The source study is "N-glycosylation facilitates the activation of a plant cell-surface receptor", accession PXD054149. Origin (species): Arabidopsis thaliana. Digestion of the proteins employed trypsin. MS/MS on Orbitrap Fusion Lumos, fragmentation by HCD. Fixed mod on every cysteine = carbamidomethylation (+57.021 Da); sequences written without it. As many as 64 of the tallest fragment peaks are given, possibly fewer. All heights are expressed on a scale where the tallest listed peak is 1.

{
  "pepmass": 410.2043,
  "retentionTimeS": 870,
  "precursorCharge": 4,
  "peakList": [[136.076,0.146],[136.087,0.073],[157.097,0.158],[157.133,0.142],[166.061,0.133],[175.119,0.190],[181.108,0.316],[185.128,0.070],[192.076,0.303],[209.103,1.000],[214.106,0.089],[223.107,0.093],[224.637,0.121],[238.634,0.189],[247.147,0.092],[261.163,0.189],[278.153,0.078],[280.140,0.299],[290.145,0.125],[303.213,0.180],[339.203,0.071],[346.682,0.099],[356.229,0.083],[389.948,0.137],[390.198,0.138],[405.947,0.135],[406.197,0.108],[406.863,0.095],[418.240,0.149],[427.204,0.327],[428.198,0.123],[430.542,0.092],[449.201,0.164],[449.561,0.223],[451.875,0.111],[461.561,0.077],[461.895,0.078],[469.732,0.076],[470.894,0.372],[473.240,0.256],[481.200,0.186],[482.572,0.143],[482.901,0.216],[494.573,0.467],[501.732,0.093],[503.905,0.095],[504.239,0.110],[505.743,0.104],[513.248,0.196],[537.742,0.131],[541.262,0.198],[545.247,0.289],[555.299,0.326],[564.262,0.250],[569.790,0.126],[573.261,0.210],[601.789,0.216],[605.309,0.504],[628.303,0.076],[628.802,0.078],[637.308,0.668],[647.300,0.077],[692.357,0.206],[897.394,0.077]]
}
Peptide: no peptide assigned
Neutral mass: 1636.788 Da